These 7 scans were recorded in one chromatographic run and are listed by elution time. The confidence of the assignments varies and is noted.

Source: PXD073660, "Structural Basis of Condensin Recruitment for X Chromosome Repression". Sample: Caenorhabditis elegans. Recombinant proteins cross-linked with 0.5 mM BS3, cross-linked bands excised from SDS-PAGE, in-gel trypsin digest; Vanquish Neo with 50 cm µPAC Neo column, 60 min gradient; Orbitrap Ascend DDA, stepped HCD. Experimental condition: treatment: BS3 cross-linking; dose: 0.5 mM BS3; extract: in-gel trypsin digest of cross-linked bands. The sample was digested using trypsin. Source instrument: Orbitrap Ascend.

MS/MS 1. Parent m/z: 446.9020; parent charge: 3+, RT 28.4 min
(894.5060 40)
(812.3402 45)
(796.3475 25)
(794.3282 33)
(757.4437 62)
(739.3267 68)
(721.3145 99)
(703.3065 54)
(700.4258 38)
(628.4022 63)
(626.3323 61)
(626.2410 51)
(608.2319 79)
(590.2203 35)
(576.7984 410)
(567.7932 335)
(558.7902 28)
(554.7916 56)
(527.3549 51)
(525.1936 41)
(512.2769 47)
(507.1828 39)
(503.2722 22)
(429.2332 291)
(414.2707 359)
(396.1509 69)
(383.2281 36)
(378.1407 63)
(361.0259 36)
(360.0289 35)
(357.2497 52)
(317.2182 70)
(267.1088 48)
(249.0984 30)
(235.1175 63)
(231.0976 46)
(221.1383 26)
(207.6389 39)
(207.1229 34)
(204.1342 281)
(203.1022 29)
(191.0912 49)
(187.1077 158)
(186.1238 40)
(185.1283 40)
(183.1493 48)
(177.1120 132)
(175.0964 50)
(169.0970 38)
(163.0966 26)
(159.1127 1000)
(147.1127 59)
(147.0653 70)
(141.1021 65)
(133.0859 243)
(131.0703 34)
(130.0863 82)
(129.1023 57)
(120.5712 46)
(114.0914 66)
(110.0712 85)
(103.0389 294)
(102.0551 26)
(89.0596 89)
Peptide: no confident match

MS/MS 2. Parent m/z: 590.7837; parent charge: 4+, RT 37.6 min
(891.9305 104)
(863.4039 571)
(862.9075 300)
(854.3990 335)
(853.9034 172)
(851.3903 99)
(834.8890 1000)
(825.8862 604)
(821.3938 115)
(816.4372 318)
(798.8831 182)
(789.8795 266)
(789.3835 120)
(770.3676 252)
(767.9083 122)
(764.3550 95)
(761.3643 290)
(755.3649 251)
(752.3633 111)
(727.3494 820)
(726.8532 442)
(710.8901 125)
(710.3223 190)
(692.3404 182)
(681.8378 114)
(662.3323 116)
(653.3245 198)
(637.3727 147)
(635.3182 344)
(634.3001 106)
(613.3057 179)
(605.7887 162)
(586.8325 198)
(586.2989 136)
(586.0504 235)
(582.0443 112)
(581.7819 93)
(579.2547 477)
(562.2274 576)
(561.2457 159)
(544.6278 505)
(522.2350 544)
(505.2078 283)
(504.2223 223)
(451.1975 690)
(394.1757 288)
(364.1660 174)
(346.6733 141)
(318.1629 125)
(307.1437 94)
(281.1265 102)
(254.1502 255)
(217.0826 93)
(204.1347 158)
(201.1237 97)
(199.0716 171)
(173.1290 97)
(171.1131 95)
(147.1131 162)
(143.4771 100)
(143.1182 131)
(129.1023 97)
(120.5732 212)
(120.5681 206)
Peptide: not identified

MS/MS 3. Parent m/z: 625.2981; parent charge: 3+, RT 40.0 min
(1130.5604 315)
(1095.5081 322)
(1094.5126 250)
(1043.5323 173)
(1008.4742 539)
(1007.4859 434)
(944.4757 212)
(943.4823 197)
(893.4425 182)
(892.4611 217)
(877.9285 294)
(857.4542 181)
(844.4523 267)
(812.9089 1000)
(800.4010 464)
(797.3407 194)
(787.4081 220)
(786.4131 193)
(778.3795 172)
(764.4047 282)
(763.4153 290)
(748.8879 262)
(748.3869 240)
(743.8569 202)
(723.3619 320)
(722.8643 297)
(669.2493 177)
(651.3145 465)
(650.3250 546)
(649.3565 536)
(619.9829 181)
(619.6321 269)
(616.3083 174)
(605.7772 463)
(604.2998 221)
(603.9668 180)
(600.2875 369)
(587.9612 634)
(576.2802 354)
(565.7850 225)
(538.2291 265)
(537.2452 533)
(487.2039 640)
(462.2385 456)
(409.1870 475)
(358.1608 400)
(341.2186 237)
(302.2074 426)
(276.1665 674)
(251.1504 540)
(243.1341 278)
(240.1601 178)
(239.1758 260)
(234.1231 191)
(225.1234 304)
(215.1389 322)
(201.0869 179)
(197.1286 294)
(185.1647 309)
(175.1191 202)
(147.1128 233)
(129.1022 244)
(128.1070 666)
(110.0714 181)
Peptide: M[+15.9949]T[-18.0106]AQSQVSWAHPEYIK
Confidence: 35%
Interpreted peaks:
* 147.1128 = y1
* 649.3565 = y5
* 786.4131 = y6
* 857.4542 = y7
* 1043.5323 = y8
* 1130.5604 = y9
* 565.7850 = y9 2+
* 722.8643 = y12 2+
* 129.1022 = y1-H2O
* 778.3795 = y13-NH3 2+
* 603.9668 = p-CH4SO 3+
* 619.6321 = p-NH3 3+
* 110.0714 = H immonium
* 604.2998 = p-CH4SO 3+ isotope
* 723.3619 = y12 2+ isotope

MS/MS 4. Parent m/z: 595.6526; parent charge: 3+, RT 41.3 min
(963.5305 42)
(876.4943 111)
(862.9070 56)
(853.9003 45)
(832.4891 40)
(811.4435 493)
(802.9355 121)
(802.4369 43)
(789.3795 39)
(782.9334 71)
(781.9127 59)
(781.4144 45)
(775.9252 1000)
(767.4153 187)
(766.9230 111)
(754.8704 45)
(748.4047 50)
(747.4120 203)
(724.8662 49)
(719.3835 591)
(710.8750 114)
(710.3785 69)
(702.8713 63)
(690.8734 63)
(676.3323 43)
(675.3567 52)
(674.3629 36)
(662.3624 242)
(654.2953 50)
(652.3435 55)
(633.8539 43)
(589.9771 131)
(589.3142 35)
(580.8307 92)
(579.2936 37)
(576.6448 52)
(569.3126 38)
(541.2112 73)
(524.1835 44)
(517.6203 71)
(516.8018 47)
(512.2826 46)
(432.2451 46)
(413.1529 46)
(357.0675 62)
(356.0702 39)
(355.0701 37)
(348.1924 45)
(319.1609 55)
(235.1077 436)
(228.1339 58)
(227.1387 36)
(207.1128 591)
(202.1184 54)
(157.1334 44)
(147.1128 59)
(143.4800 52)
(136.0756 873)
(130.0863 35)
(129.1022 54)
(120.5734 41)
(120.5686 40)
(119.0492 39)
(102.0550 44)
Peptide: YALNYQRPPLHID[+57.0215]K
Confidence: 75%
Interpreted peaks:
* 147.1128 = y1
* 319.1609 = y2
* 432.2451 = y3
* 876.4943 = y7
* 516.8018 = y8 2+
* 580.8307 = y9 2+
* 662.3624 = y10 2+
* 719.3835 = y11 2+
* 775.9252 = y12 2+
* 517.6203 = y12 3+
* 811.4435 = y13 2+
* 235.1077 = b2
* 348.1924 = b3
* 129.1022 = y1-H2O
* 130.0863 = y1-NH3
* 710.3785 = y11-H2O 2+
* 710.8750 = y11-NH3 2+
* 766.9230 = y12-H2O 2+
* 767.4153 = y12-NH3 2+
* 802.4369 = y13-H2O 2+
* 802.9355 = y13-NH3 2+
* 207.1128 = a2
* 589.9771 = p-NH3 3+
* 228.1339 = internal-LN
* 136.0756 = Y immonium

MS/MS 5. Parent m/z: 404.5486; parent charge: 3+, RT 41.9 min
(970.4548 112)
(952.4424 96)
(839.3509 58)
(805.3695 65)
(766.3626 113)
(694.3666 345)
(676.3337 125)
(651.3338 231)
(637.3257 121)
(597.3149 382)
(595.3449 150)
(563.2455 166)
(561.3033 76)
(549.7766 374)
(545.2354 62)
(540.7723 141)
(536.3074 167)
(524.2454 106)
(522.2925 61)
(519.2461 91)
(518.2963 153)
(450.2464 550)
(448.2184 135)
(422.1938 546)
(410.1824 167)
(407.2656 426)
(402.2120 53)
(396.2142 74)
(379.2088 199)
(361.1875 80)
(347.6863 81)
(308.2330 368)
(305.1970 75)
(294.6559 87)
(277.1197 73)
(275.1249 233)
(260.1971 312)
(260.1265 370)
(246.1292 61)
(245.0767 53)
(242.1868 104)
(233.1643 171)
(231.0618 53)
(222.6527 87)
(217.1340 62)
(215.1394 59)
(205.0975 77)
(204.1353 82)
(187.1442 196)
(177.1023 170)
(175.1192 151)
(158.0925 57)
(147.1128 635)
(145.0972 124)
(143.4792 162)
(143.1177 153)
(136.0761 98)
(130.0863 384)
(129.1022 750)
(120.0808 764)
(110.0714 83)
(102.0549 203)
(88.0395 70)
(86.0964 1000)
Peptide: no reliable match

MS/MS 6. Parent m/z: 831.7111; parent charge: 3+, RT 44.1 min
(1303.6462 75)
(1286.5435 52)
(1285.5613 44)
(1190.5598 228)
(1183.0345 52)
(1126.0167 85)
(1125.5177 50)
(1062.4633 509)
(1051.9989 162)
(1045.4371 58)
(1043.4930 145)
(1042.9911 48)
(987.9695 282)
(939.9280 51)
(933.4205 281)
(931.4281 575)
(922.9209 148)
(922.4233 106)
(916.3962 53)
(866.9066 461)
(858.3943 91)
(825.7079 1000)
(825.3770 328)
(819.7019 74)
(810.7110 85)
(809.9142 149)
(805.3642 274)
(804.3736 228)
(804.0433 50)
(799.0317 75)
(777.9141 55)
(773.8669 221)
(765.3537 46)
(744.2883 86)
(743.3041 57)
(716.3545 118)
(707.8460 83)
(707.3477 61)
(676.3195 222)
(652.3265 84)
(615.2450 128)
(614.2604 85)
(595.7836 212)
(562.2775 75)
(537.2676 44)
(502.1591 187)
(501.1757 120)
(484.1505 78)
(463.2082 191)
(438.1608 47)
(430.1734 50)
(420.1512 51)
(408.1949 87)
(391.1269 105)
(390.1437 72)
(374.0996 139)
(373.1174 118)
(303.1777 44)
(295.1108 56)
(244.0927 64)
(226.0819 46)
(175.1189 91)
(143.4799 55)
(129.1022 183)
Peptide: QN[+0.9840]M[+15.9949]QLEWDQLKEQENVC[+57.0215]QR
Confidence: 98%
Error: +2.2 ppm; Residues the ladder does not order: none
Interpreted peaks:
* 175.1189 = y1
* 303.1777 = y2
* 463.2082 = y3
* 562.2775 = y4
* 676.3195 = y5
* 805.3642 = y6
* 933.4205 = y7
* 1062.4633 = y8
* 1190.5598 = y9
* 595.7836 = y9 2+
* 1303.6462 = y10
* 652.3265 = y10 2+
* 716.3545 = y11 2+
* 773.8669 = y12 2+
* 866.9066 = y13 2+
* 931.4281 = y14 2+
* 987.9695 = y15 2+
* 1051.9989 = y16 2+
* 1125.5177 = y17 2+
* 1183.0345 = y18 2+
* 244.0927 = b2
* 391.1269 = b3
* 916.3962 = y7-NH3
* 1045.4371 = y8-NH3
* 707.3477 = y11-H2O 2+
* 707.8460 = y11-NH3 2+
* 765.3537 = y12-NH3 2+
* 858.3943 = y13-NH3 2+
* 922.4233 = y14-H2O 2+
* 922.9209 = y14-NH3 2+
* 1042.9911 = y16-H2O 2+
* 1043.4930 = y16-NH3 2+
* 226.0819 = b2-H2O
* 373.1174 = b3-H2O
* 374.0996 = b3-NH3
* 501.1757 = b4-H2O
* 502.1591 = b4-NH3
* 614.2604 = b5-H2O
* 615.2450 = b5-NH3
* 743.3041 = b6-H2O
* 744.2883 = b6-NH3
* 1285.5613 = b10-H2O
* 1286.5435 = b10-NH3
* 825.7079 = p-H2O 3+
* 430.1734 = internal-WDQ
* 1126.0167 = y17 2+ isotope

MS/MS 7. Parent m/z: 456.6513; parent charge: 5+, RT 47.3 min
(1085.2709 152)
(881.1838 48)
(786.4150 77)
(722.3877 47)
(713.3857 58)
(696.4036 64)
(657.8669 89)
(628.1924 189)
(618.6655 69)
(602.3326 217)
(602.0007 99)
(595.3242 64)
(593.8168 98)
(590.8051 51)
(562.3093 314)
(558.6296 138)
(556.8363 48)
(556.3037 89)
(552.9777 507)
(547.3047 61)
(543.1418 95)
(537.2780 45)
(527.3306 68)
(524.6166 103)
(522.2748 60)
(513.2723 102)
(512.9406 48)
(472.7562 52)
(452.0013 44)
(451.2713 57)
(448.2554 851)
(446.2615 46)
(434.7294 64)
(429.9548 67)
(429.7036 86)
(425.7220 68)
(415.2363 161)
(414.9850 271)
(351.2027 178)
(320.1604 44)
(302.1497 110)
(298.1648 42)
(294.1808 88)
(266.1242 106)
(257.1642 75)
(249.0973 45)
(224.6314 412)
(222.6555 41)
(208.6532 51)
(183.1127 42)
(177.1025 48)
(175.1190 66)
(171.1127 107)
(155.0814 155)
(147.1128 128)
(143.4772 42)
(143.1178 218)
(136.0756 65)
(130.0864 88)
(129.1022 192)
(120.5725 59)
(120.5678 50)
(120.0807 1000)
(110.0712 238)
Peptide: HQATAKLH[+57.0215]ELKEAGLFPGFK
Confidence: 35%
Other candidates: HQATAK[+57.0215]LHELKEAGLFPGFK (prob. 35%)
Localization is not certain.
Interpreted peaks under the best match:
* 147.1128 = y1
* 294.1808 = y2
* 351.2027 = y3
* 448.2554 = y4
* 224.6314 = y4 2+
* 595.3242 = y5
* 298.1648 = y5 2+
* 547.3047 = y10 2+
* 266.1242 = b2
* 472.7562 = b8 2+
* 537.2780 = b9 2+
* 593.8168 = b10 2+
* 657.8669 = b11 2+
* 722.3877 = b12 2+
* 786.4150 = b14 2+
* 524.6166 = b14 3+
* 562.3093 = b15 3+
* 129.1022 = y1-H2O
* 130.0864 = y1-NH3
* 249.0973 = b2-NH3
* 713.3857 = b12-H2O 2+
* 143.1178 = internal-GL-CO
* 155.0814 = internal-PG
* 171.1127 = internal-GL
* 302.1497 = internal-FPG
* 415.2363 = internal-GLFP
* 110.0712 = H immonium
* 120.0807 = F immonium